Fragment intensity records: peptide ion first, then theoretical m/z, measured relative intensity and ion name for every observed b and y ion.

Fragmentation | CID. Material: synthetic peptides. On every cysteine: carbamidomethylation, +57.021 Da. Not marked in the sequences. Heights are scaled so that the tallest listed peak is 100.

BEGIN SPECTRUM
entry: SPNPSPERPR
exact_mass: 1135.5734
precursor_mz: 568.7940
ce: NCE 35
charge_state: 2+
# Mass | Rel. Int. | ion
175.1190 | 5 | y1
185.0921 | 15 | b2
272.1717 | 38 | y2
299.1350 | 9 | b3
327.6877 | 10 | y5(2+)
371.2037 | 4 | y6(2+)
396.1878 | 4 | b4
419.7301 | 100 | y7(2+)
428.2728 | 68 | y3
476.7516 | 76 | y8(2+)
481.7382 | 2 | b9(2+)
483.2198 | 15 | b5
525.2780 | 43 | y9(2+)
557.3154 | 2 | y4
654.3682 | 41 | y5
709.3151 | 38 | b7
741.4002 | 11 | y6
838.4530 | 59 | y7
865.4163 | 26 | b8
952.4959 | 11 | y8
962.4690 | 6 | b9
END SPECTRUM

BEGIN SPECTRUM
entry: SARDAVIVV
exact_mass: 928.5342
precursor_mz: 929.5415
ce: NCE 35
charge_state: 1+
# Mass | Rel. Int. | ion
315.1775 | 8 | b3
430.2045 | 41 | b4
500.3443 | 2 | y5
501.2416 | 11 | b5
600.3100 | 27 | b6
713.3940 | 55 | b7
771.4723 | 11 | y7
812.4625 | 100 | b8
842.5094 | 3 | y8
END SPECTRUM

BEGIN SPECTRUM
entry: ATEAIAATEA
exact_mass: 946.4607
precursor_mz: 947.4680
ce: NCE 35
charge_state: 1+
# Mass | Rel. Int. | ion
373.1718 | 2 | b4
462.2195 | 2 | y5
486.2558 | 2 | b5
557.2930 | 11 | b6
628.3301 | 18 | b7
729.3777 | 36 | b8
858.4203 | 100 | b9
END SPECTRUM

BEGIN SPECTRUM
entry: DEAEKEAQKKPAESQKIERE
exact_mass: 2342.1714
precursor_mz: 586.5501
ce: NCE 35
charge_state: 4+
# Mass | Rel. Int. | ion
217.1057 | 6 | y3(2+)
245.0768 | 10 | b2
273.6477 | 1 | y4(2+)
304.1616 | 4 | y2
316.1139 | 3 | b3
337.6952 | 2 | y5(2+)
396.2069 | 2 | y10(3+)
418.8823 | 2 | b11(3+)
433.2041 | 11 | y3
438.9052 | 5 | y11(3+)
445.1565 | 24 | b4
481.6036 | 3 | y12(3+)
509.7618 | 2 | y8(2+)
514.5862 | 2 | b14(3+)
524.2898 | 2 | y13(3+)
545.2804 | 4 | y9(2+)
546.2882 | 26 | y4
573.2515 | 2 | b5
590.9830 | 6 | y15(3+)
593.8068 | 33 | y10(2+)
599.9708 | 5 | b16(3+)
627.8199 | 8 | b11(2+)
633.6813 | 36 | y16(3+)
637.6655 | 2 | b17(3+)
657.8542 | 14 | y11(2+)
663.3384 | 1 | b12(2+)
674.3832 | 14 | y5
676.6955 | 28 | y17(3+)
680.6796 | 2 | b18(3+)
700.3746 | 100 | y18(3+)
702.2941 | 7 | b6
721.9017 | 8 | y12(2+)
727.8597 | 19 | b13(2+)
732.7134 | 3 | b19(3+)
743.3887 | 1 | y19(3+)
771.3757 | 4 | b14(2+)
773.3312 | 3 | b7
785.9310 | 4 | y13(2+)
802.4418 | 1 | y6
821.4496 | 2 | y14(2+)
835.4050 | 10 | b15(2+)
885.9709 | 4 | y15(2+)
889.4738 | 3 | y7
899.4525 | 2 | b16(2+)
901.3898 | 4 | b8
1018.5164 | 2 | y8
1029.4847 | 5 | b9
1186.6062 | 2 | y10
END SPECTRUM

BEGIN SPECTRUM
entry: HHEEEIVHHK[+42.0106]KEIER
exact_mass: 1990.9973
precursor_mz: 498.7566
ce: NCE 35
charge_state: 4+
# Mass | Rel. Int. | ion
175.1190 | 9 | y1
209.1264 | 4 | y3(2+)
221.4225 | 1 | b5(3+)
225.4659 | 1 | y5(3+)
259.1172 | 4 | b6(3+)
267.1088 | 12 | b4(2+)
275.1251 | 30 | b2
282.1678 | 3 | y6(3+)
304.1616 | 6 | y2
327.8541 | 7 | y7(3+)
331.6301 | 18 | b5(2+)
373.5403 | 43 | y8(3+)
383.5126 | 3 | b9(3+)
388.1721 | 19 | b6(2+)
404.1677 | 8 | b3
406.5632 | 12 | y9(3+)
417.2456 | 17 | y3
422.7480 | 31 | y6(2+)
437.7063 | 11 | b7(2+)
440.2144 | 3 | b10(3+)
444.2578 | 52 | y10(3+)
482.9128 | 38 | b11(3+)
487.2720 | 50 | y11(3+)
491.2774 | 74 | y7(2+)
506.2358 | 4 | b8(2+)
525.9269 | 12 | b12(3+)
530.2863 | 5 | y12(3+)
533.2103 | 14 | b4
546.2882 | 18 | y4
559.8069 | 94 | y8(2+)
563.6216 | 7 | b13(3+)
573.3004 | 31 | y13(3+)
574.7653 | 13 | b9(2+)
606.6358 | 25 | b14(3+)
609.3411 | 85 | y9(2+)
618.9868 | 100 | y14(3+)
659.8180 | 4 | b10(2+)
662.2529 | 49 | b5
665.8831 | 30 | y10(2+)
674.3832 | 5 | y5
723.8655 | 2 | b11(2+)
730.4044 | 16 | y11(2+)
775.3369 | 27 | b6
788.3868 | 2 | b12(2+)
794.9257 | 3 | y12(2+)
844.4887 | 9 | y6
844.9288 | 5 | b13(2+)
859.4470 | 5 | y13(2+)
874.4053 | 16 | b7
981.5476 | 4 | y7
1011.4643 | 5 | b8
END SPECTRUM

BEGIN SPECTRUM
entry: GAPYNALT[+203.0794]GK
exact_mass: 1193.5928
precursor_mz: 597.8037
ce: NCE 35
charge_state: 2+
# Mass | Rel. Int. | ion
204.1343 | 17 | y2
533.7744 | 10 | y8(2+)
991.4731 | 100 | b8
END SPECTRUM

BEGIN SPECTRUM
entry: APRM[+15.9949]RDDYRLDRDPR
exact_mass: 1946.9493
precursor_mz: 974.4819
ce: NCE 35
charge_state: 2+
# Mass | Rel. Int. | ion
272.1717 | 12 | y2
387.1987 | 6 | y3
543.2997 | 48 | y4
628.3348 | 12 | b5
645.8222 | 12 | b10(2+)
743.3617 | 91 | b6
771.4108 | 3 | y6
781.3862 | 6 | b12(2+)
812.3865 | 6 | y12(2+)
838.8997 | 48 | b13(2+)
858.3887 | 21 | b7
887.4261 | 12 | b14(2+)
890.4370 | 21 | y13(2+)
927.5119 | 6 | y7
938.9634 | 15 | y14(2+)
1090.5752 | 21 | y8
1205.6022 | 100 | y9
1320.6292 | 9 | y10
1405.6641 | 39 | b11
1561.7653 | 9 | b12
1623.7656 | 6 | y12
1676.7921 | 55 | b13
END SPECTRUM

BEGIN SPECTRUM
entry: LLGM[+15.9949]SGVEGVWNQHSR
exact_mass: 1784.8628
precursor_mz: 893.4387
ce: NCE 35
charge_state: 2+
# Mass | Rel. Int. | ion
399.2099 | 11 | y3
431.2323 | 6 | b4
518.2643 | 6 | b5
527.2685 | 11 | y4
575.2858 | 3 | b6
606.2994 | 3 | y10(2+)
634.8102 | 6 | y11(2+)
641.3114 | 33 | y5
674.3542 | 8 | b7
678.3262 | 6 | y12(2+)
751.8439 | 8 | y13(2+)
762.8668 | 11 | b14(2+)
780.3546 | 83 | y14(2+)
803.3968 | 14 | b8
806.3828 | 8 | b15(2+)
827.3907 | 100 | y6
836.8967 | 11 | y15(2+)
860.4182 | 56 | b9
926.4591 | 11 | y7
959.4866 | 17 | b10
983.4806 | 72 | y8
1112.5232 | 64 | y9
1145.5659 | 8 | b11
1211.5916 | 8 | y10
1259.6089 | 6 | b12
1268.6130 | 14 | y11
1355.6451 | 17 | y12
1387.6675 | 6 | b13
1524.7263 | 14 | b14
1559.7019 | 3 | y14
1611.7584 | 6 | b15
END SPECTRUM

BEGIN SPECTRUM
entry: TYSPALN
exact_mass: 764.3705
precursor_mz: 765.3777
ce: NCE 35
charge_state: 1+
# Mass | Rel. Int. | ion
246.1448 | 5 | y2
414.2347 | 100 | y4
501.2667 | 46 | y5
520.2402 | 8 | b5
633.3243 | 98 | b6
END SPECTRUM

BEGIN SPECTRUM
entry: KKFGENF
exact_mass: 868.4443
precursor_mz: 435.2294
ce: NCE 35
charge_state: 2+
# Mass | Rel. Int. | ion
166.0863 | 96 | y1
257.1972 | 12 | b2
280.1292 | 25 | y2
295.6685 | 7 | b5(2+)
352.6899 | 76 | b6(2+)
371.1819 | 10 | y6(2+)
404.2656 | 100 | b3
409.1718 | 31 | y3
461.2871 | 7 | b4
466.1932 | 10 | y4
590.3297 | 36 | b5
613.2617 | 51 | y5
704.3726 | 47 | b6
741.3566 | 60 | y6
END SPECTRUM